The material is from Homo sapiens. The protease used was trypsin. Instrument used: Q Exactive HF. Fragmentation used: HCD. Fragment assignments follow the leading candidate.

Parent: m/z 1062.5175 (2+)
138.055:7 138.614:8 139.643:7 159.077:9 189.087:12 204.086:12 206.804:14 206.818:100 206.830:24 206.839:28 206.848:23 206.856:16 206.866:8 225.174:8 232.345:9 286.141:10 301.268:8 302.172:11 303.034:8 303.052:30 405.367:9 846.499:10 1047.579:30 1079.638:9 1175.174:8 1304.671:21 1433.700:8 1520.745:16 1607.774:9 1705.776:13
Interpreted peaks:
846.50: y8
1047.58: y11 +GGS
1304.67: y13 +EQ
1433.70: y14 +E
1520.75: y15 +S
1607.77: y16 +S
159.08: b2 +AS
1705.78: b18
302.17: y3-H2O
Best hit: ASVDSGSSEEQGGSSRALVSTL
Assignment confidence: 90%
Formula: C84H142N26O38
Error: +10.6 ppm
Share of listed intensity explained: 26%
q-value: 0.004
From protein: Polymeric immunoglobulin receptor (PIGR, P01833)
Protein positions: 623-644
Precursor neutral mass: 2123.020 Da
Specificity: one end was not made by the enzyme
Order not fixed by the main ion series: A1-S2, V3-G6, E10-Q11, G12-S14, S15-L18, V19-L22